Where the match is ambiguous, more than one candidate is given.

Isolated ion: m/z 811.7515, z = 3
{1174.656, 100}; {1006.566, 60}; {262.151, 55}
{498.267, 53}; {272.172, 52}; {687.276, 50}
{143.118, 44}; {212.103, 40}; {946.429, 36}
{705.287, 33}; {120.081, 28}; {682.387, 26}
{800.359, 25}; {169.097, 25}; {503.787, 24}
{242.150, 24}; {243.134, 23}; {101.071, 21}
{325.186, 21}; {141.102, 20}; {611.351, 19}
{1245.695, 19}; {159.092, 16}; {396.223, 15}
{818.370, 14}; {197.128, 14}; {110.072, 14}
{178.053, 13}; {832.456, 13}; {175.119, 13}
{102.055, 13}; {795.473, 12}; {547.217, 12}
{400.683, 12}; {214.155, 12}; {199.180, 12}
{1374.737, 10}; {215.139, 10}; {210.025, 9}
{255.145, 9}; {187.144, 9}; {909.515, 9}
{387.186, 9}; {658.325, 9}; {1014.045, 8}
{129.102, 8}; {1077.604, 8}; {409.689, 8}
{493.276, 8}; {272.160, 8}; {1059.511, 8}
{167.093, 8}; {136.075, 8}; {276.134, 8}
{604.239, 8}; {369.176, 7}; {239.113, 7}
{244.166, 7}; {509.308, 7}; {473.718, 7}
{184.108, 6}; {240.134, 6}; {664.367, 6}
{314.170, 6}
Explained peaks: {"175.119": "y1", "272.172": "y2", "498.267": "y4", "611.351": "y5", "682.387": "y6", "795.473": "y7", "909.515": "y8", "1006.566": "y9", "503.787": "y9++", "1077.604": "y10", "1174.656": "y11", "1245.695": "y12", "1374.737": "y13", "272.160": "b2", "387.186": "b3", "547.217": "b4", "604.239": "b5", "705.287": "b6", "818.370": "b7", "946.429": "b8", "1059.511": "b9", "255.145": "y2-NH3", "369.176": "b3-H2O", "687.276": "b6-H2O", "800.359": "b7-H2O", "143.118": "a1", "244.166": "a2", "141.102": "int(AP-CO)", "169.097": "int(AP)", "184.108": "int(PN-CO)", "187.144": "int(TL-CO)", "197.128": "int(TL-H2O)", "212.103": "int(PN)", "214.155": "int(LQ-CO)", "215.139": "int(TL)", "240.134": "int(APA)", "242.150": "int(LQ)", "243.134": "int(IE)", "314.170": "int(IEA)", "325.186": "int(PNL)", "396.223": "int(APNL)", "493.276": "int(PAPNL)", "509.308": "int(PNLAL)", "101.071": "imm. Q", "102.055": "imm. E"}
First choice: (+57.02)-LTDC(+57.02)GTLQIEAPAPNLALPEPR, 65%; LTD(+57.02)C(+57.02)GTLQIEAPAPNLALPEPR, 10%

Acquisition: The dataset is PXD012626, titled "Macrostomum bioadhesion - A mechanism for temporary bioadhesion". The specimen is from Macrostomum lignano. Experimental condition: strain: DV1; material: adhesive footprints. The protease used was trypsin. How were the spectra acquired? On Q Exactive, using HCD.